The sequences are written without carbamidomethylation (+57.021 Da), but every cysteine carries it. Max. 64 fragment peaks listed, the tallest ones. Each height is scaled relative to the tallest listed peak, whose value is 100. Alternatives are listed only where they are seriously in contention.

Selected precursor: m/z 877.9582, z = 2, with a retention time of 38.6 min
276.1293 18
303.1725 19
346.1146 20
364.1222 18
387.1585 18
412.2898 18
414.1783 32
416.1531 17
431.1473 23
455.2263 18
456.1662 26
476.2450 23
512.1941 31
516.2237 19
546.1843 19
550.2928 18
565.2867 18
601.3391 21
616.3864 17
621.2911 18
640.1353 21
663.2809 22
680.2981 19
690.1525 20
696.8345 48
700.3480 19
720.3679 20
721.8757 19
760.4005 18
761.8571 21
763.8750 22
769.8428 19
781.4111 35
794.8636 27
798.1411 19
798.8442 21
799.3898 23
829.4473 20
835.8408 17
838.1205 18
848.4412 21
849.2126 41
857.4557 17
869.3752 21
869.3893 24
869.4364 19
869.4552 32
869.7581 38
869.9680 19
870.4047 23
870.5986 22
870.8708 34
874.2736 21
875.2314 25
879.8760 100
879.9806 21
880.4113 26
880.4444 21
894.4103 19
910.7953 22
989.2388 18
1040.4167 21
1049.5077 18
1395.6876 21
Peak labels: 303.1725 [y2], 799.3898 [y7], 829.4473 [y16 2+], 550.2928 [b6], 857.4557 [b9], 880.4444 [y8-H2O], 869.4552 [precursor-NH3 2+]
Best hit: PPGAVQHGLVQPGVDQR, 45%; else something unlisted, 55%
Precursor neutral mass: 1753.902 Da

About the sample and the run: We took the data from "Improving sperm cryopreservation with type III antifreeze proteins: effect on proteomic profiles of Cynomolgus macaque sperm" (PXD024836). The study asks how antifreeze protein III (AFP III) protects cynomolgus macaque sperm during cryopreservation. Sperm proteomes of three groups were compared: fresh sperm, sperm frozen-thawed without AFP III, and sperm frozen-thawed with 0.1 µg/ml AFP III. Conditions of this sample: organism: Macaca fascicularis; material: sperm. The enzyme used for digestion was trypsin. The measurements were made on timsTOF Pro.